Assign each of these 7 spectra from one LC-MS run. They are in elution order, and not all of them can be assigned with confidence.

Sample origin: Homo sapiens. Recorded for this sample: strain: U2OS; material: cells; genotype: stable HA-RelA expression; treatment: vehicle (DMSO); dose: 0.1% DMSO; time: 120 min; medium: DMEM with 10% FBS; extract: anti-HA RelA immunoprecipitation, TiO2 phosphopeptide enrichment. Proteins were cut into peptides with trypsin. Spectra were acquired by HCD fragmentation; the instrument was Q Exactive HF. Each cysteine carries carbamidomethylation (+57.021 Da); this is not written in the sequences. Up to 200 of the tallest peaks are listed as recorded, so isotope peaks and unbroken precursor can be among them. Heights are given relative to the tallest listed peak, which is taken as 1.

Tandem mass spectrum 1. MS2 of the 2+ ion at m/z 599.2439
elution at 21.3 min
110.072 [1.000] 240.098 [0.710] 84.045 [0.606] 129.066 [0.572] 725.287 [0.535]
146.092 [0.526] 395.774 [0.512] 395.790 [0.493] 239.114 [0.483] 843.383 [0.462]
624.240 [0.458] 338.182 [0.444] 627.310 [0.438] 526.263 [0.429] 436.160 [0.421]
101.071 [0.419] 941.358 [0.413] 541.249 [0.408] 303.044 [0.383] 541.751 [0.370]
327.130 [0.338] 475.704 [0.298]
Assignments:
  436.16 y3
  624.24 y5
  725.29 y6
  941.36 y8
  338.18 y3-H3PO4
  526.26 y5-H3PO4
  627.31 y6-H3PO4
  843.38 y8-H3PO4
  239.11 b2-H2O
  240.10 b2-NH3
  327.13 b3-NH3
  101.07 a1
  84.05 immonium E-H2O
  110.07 immonium H
Peptide call: QQSETSTHS[+79.9663]I - 85%

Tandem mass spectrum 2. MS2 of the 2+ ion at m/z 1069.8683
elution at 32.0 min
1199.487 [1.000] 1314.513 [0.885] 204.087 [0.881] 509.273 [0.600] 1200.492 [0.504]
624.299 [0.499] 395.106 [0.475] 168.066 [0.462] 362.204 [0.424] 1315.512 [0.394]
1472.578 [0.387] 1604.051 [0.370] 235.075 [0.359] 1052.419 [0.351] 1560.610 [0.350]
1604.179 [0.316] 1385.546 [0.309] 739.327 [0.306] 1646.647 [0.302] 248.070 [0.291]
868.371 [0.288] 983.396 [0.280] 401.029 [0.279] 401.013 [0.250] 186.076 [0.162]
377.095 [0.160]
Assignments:
  362.20 y3
  509.27 y4
  624.30 y5
  739.33 y6
  868.37 y7
  983.40 y8
  248.07 b2
  395.11 b3
  1052.42 y9-H3PO4
  1199.49 y10-H3PO4
  1314.51 y11-H3PO4
  1385.55 y12-H3PO4
  1472.58 y13-H3PO4
  1646.65 y15-H3PO4
  377.10 b3-H2O
  235.08 SM[+15.9949] internal
  1200.49 y10-H3PO4 13C
  1315.51 y11-H3PO4 13C
Peptide call: CSM[+15.9949]SSSADFS[+79.9663]DEDDFSQK - 99%

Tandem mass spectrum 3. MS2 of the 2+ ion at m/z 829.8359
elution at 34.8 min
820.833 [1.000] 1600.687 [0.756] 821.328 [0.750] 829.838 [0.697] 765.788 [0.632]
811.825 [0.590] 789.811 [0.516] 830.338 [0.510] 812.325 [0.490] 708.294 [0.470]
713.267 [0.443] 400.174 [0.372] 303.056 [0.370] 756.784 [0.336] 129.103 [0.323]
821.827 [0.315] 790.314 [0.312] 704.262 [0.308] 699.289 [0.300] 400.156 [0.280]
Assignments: no assignments
Peptide call: no peptide assigned

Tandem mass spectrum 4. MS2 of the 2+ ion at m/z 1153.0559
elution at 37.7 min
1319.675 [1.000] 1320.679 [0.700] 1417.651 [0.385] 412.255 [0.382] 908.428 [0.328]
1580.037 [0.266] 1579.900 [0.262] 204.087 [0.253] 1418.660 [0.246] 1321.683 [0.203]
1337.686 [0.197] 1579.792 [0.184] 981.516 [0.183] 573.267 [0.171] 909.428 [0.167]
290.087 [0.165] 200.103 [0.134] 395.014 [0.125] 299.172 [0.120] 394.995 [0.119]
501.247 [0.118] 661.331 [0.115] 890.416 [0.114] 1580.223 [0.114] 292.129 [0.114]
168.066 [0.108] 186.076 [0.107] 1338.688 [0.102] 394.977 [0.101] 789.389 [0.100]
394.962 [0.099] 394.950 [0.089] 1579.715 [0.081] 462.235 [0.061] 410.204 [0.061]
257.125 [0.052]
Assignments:
  412.26 y4
  1417.65 y13
  200.10 b2
  661.33 b6
  789.39 b7
  981.52 y9-H3PO4
  1319.68 y13-H3PO4
  257.13 QQ internal
  292.13 YQ internal
  299.17 QGL internal
  410.20 PSPQ internal
  462.24 QGLY internal
  501.25 PQFQ internal
  1320.68 y13-H3PO4 13C
  1321.68 y13-H3PO4 13C2
  1418.66 y13 13C
Peptide call: AQQGLYQVPGPSPQFQS[+79.9663]PPAK - 90%

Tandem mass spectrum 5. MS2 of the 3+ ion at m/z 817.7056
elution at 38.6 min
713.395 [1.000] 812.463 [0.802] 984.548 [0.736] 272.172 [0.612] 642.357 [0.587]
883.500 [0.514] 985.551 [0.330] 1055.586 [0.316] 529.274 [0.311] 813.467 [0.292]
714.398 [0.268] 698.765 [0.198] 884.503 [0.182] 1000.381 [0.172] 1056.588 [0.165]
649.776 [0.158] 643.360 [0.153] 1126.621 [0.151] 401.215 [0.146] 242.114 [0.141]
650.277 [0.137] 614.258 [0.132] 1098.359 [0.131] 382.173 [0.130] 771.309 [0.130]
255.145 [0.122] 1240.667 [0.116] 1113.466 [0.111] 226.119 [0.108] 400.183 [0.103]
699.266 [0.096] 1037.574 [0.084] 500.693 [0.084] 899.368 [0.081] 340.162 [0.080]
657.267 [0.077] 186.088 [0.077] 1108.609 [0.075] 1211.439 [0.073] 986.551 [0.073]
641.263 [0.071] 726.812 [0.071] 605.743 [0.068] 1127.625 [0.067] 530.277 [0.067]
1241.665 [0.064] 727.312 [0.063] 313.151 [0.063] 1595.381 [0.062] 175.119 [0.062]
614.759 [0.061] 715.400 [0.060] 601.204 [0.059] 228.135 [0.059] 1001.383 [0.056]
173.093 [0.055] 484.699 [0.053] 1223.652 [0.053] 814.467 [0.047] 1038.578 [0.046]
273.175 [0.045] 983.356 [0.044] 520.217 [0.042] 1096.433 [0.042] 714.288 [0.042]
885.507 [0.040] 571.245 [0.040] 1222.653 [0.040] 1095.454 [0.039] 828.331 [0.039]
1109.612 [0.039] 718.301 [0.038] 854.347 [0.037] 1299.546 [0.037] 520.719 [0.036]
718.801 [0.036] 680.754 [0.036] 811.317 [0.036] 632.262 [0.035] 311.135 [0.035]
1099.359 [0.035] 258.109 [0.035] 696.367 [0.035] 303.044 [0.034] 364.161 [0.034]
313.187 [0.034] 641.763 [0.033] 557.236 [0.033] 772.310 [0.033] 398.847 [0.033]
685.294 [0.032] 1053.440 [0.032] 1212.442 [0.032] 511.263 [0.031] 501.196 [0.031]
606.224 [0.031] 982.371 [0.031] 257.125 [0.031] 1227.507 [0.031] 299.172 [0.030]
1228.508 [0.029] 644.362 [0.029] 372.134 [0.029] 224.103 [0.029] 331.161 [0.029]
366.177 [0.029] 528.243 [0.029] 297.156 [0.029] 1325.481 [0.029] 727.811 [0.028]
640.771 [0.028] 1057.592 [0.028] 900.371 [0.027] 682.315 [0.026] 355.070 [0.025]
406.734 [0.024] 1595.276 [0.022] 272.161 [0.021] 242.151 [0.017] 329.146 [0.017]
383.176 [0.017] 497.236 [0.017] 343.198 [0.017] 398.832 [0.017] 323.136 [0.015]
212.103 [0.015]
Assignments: no assignments
Peptide call: not identified

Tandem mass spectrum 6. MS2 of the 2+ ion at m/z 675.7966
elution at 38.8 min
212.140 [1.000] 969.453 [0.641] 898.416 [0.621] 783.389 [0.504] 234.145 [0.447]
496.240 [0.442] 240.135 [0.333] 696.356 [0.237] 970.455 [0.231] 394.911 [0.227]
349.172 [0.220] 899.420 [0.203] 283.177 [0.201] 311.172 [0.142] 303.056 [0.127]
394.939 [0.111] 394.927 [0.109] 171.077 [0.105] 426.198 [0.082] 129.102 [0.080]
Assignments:
  234.15 y2
  349.17 y3
  496.24 y4
  696.36 y6
  783.39 y7
  898.42 y8
  969.45 y9
  129.10 y1-H2O
  171.08 b2-H3PO4
  899.42 y8 13C
  970.46 y9 13C
Peptide call: TS[+79.9663]LADSSIFDSK - 75%; else T[+79.9663]SLADSSIFDSK - 20%

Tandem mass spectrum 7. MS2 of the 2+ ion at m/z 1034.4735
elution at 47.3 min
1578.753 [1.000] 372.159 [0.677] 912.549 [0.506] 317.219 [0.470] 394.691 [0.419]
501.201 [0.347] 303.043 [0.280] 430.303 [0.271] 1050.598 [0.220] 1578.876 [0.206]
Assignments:
  317.22 y3
  430.30 y4
  912.55 y9
  372.16 b3
  501.20 b4
Peptide call: [-17.0265]-QLM[+15.9949]EQDASSS[+79.9663]PSAQVIGLK - 70%; else [-17.0265]-QLM[+15.9949]EQDASS[+79.9663]SPSAQVIGLK - 10%; else [-17.0265]-QLM[+15.9949]EQDAS[+79.9663]SSPSAQVIGLK - 10%